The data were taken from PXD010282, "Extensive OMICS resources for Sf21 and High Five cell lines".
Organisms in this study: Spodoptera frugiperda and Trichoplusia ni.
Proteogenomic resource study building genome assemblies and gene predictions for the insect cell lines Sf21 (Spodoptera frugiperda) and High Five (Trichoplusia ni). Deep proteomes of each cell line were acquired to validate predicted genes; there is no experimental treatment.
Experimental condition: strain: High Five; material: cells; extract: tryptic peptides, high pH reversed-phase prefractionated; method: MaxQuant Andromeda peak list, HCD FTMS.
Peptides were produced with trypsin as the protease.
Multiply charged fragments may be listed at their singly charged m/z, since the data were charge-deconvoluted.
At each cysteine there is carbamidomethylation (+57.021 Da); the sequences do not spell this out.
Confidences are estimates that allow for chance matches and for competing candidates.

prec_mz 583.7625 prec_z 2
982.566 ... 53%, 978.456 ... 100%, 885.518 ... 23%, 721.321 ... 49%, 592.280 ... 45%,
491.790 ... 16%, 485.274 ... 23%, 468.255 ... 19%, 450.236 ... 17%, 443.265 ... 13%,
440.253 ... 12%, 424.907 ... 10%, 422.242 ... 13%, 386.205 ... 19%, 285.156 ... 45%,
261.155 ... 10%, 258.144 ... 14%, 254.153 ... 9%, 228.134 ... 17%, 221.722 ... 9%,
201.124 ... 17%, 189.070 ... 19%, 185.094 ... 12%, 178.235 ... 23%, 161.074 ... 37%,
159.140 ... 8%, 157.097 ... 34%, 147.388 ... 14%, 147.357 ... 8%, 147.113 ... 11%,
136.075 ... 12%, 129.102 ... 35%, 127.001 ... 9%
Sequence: GMGSLEAMENK (confidence 99%)
Modifications: none
Calculated monoisotopic mass: 1165.5107 Da
Bond coverage: 5 of 10
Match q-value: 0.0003
Measured neutral mass: 1165.510 Da
Order not fixed by the main ion series: G1-M2, G3-L5, A7-E9
Interpreted peaks: 129.102 -> y1-H2O, 147.113 -> y1, 161.074 -> a2, 189.070 -> b2, 258.144 -> internal GSL, 261.155 -> y2, 592.280 -> y5, 721.321 -> y6, 978.456 -> y9